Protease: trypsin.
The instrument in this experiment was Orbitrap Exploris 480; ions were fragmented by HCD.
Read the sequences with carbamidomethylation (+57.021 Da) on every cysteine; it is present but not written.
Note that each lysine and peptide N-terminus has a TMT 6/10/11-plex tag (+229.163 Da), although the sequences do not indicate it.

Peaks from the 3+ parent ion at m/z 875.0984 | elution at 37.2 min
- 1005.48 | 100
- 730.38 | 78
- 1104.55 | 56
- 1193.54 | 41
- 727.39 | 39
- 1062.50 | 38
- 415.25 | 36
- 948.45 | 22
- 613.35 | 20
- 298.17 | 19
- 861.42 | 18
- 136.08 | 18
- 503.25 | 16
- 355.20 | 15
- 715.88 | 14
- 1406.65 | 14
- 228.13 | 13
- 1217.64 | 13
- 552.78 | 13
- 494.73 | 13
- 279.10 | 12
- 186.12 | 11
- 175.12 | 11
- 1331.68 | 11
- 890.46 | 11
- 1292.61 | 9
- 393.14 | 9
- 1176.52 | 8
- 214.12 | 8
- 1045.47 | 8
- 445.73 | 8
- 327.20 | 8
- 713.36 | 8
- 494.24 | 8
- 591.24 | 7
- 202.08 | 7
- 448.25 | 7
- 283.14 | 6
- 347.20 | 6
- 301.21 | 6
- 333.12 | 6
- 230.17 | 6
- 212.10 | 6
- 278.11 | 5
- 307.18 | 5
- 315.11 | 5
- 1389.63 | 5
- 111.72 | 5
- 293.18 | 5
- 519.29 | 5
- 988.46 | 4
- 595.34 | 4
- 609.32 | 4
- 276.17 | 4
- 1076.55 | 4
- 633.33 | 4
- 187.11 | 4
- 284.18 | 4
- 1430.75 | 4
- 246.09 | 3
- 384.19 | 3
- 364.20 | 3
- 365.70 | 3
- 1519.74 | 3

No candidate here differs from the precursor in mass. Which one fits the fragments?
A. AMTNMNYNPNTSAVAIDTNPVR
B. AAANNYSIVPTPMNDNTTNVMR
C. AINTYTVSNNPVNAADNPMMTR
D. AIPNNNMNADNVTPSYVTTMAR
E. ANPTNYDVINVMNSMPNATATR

Pick E, ANPTNYDVINVMNSMPNATATR.

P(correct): 0.99
Peak identities: immonium Y = 136.08, y_1 = 175.12, int. NV-CO = 186.12, int. NP = 212.10, int. NV = 214.12, int. IN = 228.13, whole tag = 230.17, int. MN = 246.09, y_2 = 276.17, int. NY = 278.11, int. YD = 279.10, int. PNA = 283.14, b_1 = 301.21, int. MNS-H2O = 315.11, int. VIN = 327.20, int. MNS = 333.12, y_3 = 347.20, y_7^2 = 365.70, int. PNAT = 384.19, int. NYD = 393.14, b_2 = 415.25, y_4 = 448.25, y_5 = 519.29, int. PTNYD = 591.24, b_4-H2O = 595.34, b_4 = 613.35, y_6 = 633.33, y_7-NH3 = 713.36, b_5 = 727.39, y_7 = 730.38, y_8 = 861.42, b_6 = 890.46, y_9 = 948.45, b_7-NH3 = 988.46, b_7 = 1005.48, y_10-NH3 = 1045.47, y_10 = 1062.50, a_8 = 1076.55, b_8 = 1104.55, y_11-NH3 = 1176.52, y_11 = 1193.54, b_9 = 1217.64, y_12 = 1292.61, b_10 = 1331.68, y_13-NH3 = 1389.63, y_13 = 1406.65, b_11 = 1430.75, y_14 = 1519.74